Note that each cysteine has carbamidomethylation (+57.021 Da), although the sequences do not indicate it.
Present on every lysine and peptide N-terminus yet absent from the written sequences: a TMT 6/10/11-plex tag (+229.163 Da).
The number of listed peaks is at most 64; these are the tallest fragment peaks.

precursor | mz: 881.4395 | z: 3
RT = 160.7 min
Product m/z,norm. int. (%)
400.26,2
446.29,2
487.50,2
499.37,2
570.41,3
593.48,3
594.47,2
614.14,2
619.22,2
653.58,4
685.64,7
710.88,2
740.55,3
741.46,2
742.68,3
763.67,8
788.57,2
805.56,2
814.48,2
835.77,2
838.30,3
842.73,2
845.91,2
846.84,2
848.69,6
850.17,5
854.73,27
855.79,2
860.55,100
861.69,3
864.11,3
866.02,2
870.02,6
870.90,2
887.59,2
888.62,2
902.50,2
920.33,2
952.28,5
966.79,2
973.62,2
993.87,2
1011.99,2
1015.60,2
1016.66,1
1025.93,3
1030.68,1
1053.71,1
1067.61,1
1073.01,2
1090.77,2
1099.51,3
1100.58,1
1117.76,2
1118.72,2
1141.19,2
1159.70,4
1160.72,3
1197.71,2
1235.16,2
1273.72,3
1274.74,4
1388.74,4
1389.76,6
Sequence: GLVAM(ox)ANAGSHDNGSQFFFTLGR (prob. 0.99)
Modified residues: oxidation on M5
Formula: C113[13C]4H177N32[15N]O35S
Monoisotopic mass: 2641.2910 Da
Precursor error: +2.1 ppm
Protein match: Spliceosome-associated protein CWC27 homolog (CWC27, Q6UX04)
Position in protein: 97-119
Organism: Homo sapiens
Neutral mass: 2641.297 Da
Ions assigned: y(13)^2 (763.67); b(17)^2 (952.28); y(12) (1388.74); y(10) (1159.70); y(11) (1273.72); y(6) (740.55); b(4) (570.41); y(5) (593.48); y(10) 13C (1160.72); b(10) (1117.76); b(3) (499.37); y(4) (446.29); y(6) 13C (741.46); b(10) 13C (1118.72)

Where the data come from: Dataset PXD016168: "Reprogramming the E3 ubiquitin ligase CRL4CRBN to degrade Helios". The sample analysed here came from Homo sapiens. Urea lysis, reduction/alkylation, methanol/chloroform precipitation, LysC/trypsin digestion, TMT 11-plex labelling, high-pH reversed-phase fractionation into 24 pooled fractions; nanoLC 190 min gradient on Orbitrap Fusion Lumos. Experimental condition: run type: fraction series; strain: Jurkat; material: cells; health: T-cell acute lymphoblastic leukemia cell line; time: 4 hours; tmt channels: vehicle (DMSO) x3, ALV1 1 µM, ALV2 1 µM; fraction: 19. Enzymatic digestion was performed using trypsin. Spectra from Orbitrap Fusion Lumos, fragmentation method CID. Fragment masses are of low resolution, good to about 0.5 m/z.